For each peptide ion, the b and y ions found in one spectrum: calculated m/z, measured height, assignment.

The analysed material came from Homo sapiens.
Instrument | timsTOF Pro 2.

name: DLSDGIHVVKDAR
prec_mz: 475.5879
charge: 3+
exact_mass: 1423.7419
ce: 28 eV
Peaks
246.156 (I=1.00)(y2)  361.183 (I=0.59)(y3)  412.741 (I=0.32)(y7++)
489.278 (I=0.91)(y4)  497.793 (I=0.65)(y9++)  555.307 (I=0.17)(y10++)
588.346 (I=0.39)(y5)  598.823 (I=0.51)(y11++)  687.415 (I=0.91)(y6)
738.342 (I=0.43)(b7)  824.474 (I=0.23)(y7)  837.410 (I=0.16)(b8)
937.558 (I=0.38)(y8)  994.579 (I=0.06)(y9)
//

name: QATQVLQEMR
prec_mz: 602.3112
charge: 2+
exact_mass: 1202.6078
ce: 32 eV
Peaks
306.159 (I=0.45)(y2)  429.209 (I=0.20)(b4)  435.202 (I=0.08)(y3)
563.261 (I=0.36)(y4)  641.362 (I=0.22)(b6)  676.345 (I=0.61)(y5)
775.413 (I=1.00)(y6)  903.472 (I=0.28)(y7)  1004.519 (I=0.09)(y8)
1075.556 (I=0.08)(y9)
//

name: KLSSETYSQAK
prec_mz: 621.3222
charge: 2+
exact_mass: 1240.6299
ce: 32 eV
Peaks
242.186 (I=0.39)(b2)  329.218 (I=0.10)(b3)  433.241 (I=1.00)(y4)
545.293 (I=0.60)(b5)  596.304 (I=0.64)(y5)  646.341 (I=0.69)(b6)
697.352 (I=0.54)(y6)  809.404 (I=0.64)(b7)  896.436 (I=0.22)(b8)
913.426 (I=0.26)(y8)  1000.458 (I=0.50)(y9)  1024.495 (I=0.12)(b9)
1095.532 (I=0.62)(b10)  1113.542 (I=0.73)(y10)
//